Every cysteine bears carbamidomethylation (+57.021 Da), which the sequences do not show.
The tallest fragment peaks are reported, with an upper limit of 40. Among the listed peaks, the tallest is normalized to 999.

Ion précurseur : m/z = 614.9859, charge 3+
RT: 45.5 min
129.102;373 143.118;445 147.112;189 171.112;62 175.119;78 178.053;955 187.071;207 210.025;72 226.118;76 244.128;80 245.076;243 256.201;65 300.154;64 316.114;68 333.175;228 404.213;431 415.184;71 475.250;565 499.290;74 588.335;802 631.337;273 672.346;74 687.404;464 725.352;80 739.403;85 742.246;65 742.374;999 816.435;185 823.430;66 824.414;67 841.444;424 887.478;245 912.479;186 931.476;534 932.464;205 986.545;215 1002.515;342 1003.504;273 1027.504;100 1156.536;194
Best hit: KALDADQVADEVLAAGEK [firm, 99%]
Modified residues: none
Elemental formula: C78H131N21O30
Calculated monoisotopic mass: 1841.9371 Da
Precursor error: -0.7 ppm
Share of listed intensity explained: 73%
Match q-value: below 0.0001
Protein's organism: Amycolatopsis mediterranei
Measured neutral mass: 1841.936 Da
Stretches of unproven order: K1-A5, D6-Q7, G16-E17
Fragment annotation:
129.102;373(y1-18) 143.118;445(internal VA-28) 147.112;189(y1) 171.112;62(internal VA) 175.119;78(?) 178.053;955(?) 187.071;207(internal DA) 210.025;72(?) 226.118;76(?) 244.128;80(?) 245.076;243(internal DE) 256.201;65(?) 300.154;64(internal ALD) 316.114;68(internal ADE) 333.175;228(y3) 404.213;431(y4) 415.184;71(internal LDAD) 475.250;565(y5) 499.290;74(b5) 588.335;802(y6) 631.337;273(?) 672.346;74(?) 687.404;464(y7) 725.352;80(b7-17) 739.403;85(?) 742.246;65(?) 742.374;999(b7) 816.435;185(y8) 823.430;66(b8-18) 824.414;67(b8-17) 841.444;424(b8) 887.478;245(?) 912.479;186(b9) 931.476;534(y9) 932.464;205(?) 986.545;215(?) 1002.515;342(y10) 1003.504;273(?) 1027.504;100(b10) 1156.536;194(b11)

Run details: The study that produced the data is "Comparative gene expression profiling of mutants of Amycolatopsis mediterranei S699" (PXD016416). Taxon: Amycolatopsis mediterranei S699. Sample conditions: material: cells. Protease for the digest: trypsin. Instrument used: Q Exactive.